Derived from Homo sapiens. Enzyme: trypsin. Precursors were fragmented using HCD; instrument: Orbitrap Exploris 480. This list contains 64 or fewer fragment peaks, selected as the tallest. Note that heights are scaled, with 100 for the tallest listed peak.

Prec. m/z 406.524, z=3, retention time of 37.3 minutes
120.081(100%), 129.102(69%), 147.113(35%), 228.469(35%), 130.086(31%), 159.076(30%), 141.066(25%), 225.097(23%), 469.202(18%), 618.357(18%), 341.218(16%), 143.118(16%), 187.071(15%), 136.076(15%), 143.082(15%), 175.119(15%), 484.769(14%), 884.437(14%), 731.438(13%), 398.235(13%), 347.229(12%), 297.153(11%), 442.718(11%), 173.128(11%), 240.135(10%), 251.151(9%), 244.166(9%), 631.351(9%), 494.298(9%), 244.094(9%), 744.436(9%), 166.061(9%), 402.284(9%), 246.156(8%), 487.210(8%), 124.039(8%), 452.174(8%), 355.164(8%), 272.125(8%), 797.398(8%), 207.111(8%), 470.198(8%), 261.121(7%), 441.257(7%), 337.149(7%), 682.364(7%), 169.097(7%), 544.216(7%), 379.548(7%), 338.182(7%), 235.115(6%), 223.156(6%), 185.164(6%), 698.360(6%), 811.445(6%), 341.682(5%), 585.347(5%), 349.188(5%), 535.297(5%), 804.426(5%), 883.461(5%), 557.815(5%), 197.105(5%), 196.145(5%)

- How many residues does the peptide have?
  Residues: 11.

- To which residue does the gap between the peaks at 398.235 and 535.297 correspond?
  Between the peaks lies a gap of 137.062, matching histidine (H), for which the residue mass is 137.059.

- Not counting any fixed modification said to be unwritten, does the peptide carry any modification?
  No, nothing to report.

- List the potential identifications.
  GEFSDFHGPPK (99%)

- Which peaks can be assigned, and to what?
  y1 +K (147.113), y2 +P (244.166), y3 +P (341.218), y4 +G (398.235), y5 +H (535.297), y6 +F (682.364), y6²⁺ (341.682), y7 +D (797.398), y8 +S (884.437), y8²⁺ (442.718), b2 +GE (187.071), y1-H2O (129.102), y1-NH3 (130.086), a2 (159.076), F immonium (120.081)

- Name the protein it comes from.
  Nucleolar protein 8 (NOL8, Q76FK4), residues 208 to 218.

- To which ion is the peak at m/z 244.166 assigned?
  m/z 244.166 corresponds to y2, i.e. the last 2 residues (PK), charge 1+.

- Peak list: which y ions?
  y1, y2, y3, y4, y5, y6, y7 and y8.

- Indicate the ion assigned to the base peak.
  The ion F immonium accounts for m/z 120.081: the immonium ion of phenylalanine.